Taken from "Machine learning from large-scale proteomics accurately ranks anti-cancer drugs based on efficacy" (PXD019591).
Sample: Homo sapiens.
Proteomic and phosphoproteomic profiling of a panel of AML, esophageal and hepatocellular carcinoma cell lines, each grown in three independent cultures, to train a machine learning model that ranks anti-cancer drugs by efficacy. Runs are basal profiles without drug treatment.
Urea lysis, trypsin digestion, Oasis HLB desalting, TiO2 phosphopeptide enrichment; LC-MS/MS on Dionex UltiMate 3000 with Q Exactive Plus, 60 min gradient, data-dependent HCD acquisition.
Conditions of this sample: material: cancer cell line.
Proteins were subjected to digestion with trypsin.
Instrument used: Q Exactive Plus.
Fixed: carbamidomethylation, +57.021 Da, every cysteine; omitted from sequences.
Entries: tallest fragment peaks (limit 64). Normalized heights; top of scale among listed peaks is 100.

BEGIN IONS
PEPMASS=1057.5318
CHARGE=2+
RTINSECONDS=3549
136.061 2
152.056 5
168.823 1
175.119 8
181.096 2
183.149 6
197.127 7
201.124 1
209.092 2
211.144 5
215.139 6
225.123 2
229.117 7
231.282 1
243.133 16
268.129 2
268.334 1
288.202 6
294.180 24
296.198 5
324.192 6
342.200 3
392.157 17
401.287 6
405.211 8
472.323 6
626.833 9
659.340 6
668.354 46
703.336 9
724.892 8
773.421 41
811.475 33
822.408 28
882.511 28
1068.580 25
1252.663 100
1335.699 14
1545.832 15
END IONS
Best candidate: ELVEPLT[Phospho]PSGEAPNQALLR
Certainty: high, 99%
Runners-up: none found
Elemental formula: C89H149N24O33P; Theoretical neutral mass: 2113.0457 Da; Precursor error: +1.6 ppm; Organism: Homo sapiens; Observed mass: 2113.049 Da
Assigned peaks: 175.119 [y1] | 288.202 [y2] | 401.287 [y3] | 472.323 [y4] | 811.475 [y7] | 882.511 [y8] | 1068.580 [y10] | 1252.663 [y12] | 626.833 [y12 2+] | 822.408 [y15 2+] | 243.133 [b2] | 342.200 [b3] | 1335.699 [y13-H3PO4] | 668.354 [y13-H3PO4 2+] | 724.892 [y14-H3PO4 2+] | 1545.832 [y15-H3PO4] | 773.421 [y15-H3PO4 2+] | 225.123 [b2-H2O] | 324.192 [b3-H2O] | 215.139 [a2] | 183.149 [internal-PL-CO] | 201.124 [internal-VE-CO] | 211.144 [internal-PL] | 229.117 [internal-VE] | 392.157 [internal-PLT[Phospho]]